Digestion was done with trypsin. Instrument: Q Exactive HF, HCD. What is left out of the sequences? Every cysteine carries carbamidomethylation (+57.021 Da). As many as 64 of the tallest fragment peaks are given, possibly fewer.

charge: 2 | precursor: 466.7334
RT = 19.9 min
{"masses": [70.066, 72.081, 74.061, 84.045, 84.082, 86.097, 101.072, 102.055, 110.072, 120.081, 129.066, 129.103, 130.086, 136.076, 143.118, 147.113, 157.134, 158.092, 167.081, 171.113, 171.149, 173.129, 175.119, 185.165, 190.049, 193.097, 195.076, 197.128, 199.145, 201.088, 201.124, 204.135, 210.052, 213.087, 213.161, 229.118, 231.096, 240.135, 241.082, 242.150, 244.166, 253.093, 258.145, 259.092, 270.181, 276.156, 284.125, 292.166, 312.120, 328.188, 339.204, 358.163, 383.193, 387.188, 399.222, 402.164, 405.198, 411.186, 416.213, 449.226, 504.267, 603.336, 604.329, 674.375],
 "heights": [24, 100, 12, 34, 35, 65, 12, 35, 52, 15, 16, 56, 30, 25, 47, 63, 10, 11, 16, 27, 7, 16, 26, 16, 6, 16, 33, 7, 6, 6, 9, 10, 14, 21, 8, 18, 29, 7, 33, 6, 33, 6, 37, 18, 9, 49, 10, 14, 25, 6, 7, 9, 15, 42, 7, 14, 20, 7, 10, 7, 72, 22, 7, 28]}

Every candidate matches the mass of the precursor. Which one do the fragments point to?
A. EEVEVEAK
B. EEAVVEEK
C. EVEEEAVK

B fits best. Matched fragment ions of the b and y series: 4 for A, 7 for B and 3 for C.

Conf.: 99%
Peak annotations:
- imm V, 72.081
- imm E-H2O, 84.045
- imm K-NH3, 84.082
- a1, 102.055
- y1-H2O, 129.103
- y1-NH3, 130.086
- internal AV-CO, 143.118
- y1, 147.113
- internal AV, 171.113
- internal VV-CO, 171.149
- internal VV, 199.145
- internal EA, 201.088
- internal VE-CO, 201.124
- internal VE, 229.118
- a2, 231.096
- b2-H2O, 241.082
- y2-H2O, 258.145
- b2, 259.092
- internal AVV, 270.181
- y2, 276.156
- b3-H2O, 312.120
- internal VVE, 328.188
- internal VEE, 358.163
- y3-H2O, 387.188
- internal EAVV, 399.222
- y3, 405.198
- b4-H2O, 411.186
- y4, 504.267
- y5, 603.336
- y6, 674.375